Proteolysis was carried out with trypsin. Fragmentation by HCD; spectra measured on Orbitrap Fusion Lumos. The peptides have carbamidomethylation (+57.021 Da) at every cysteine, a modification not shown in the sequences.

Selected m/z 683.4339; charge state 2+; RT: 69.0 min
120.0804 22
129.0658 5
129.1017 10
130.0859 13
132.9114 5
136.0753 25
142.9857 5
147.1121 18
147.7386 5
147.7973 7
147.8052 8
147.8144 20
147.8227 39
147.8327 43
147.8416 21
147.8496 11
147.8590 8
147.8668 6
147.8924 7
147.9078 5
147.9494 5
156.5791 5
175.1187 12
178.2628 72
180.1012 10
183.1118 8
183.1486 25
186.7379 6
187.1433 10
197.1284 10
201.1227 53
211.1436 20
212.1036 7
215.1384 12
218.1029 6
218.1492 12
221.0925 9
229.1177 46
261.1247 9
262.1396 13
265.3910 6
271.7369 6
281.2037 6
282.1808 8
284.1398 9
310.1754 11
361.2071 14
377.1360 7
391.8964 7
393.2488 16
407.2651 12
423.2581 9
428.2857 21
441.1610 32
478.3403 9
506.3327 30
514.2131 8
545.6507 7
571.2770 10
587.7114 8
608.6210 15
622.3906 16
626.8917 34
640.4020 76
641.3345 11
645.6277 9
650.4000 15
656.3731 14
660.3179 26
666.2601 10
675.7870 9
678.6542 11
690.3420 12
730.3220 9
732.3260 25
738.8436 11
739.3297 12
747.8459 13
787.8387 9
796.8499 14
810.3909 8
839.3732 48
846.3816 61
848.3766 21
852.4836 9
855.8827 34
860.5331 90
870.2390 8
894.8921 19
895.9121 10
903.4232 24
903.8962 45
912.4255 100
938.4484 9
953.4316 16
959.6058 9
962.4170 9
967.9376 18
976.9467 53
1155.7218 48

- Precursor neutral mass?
  1364.853 Da, found by subtracting 1.00728 from the m/z and multiplying the difference by 2.

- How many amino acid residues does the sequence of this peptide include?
  Peptide length = 13 residues.

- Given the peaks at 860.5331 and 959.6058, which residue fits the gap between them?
  The observed gap, 99.0727, agrees with the residue mass of valine (V), 99.0684.

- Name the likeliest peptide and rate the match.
  - LPPVVPLPPPALR | firm, 99%

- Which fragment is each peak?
  175.1187 is y1, 650.4000 is y6, 860.5331 is y8, 959.6058 is y9, 1155.7218 is y11, 626.8917 is y12^2, 211.1436 is b2, 407.2651 is b4, 506.3327 is b5, 183.1486 is a2, 478.3403 is a5

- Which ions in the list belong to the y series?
  y1, y6, y8, y9, y11 and y12.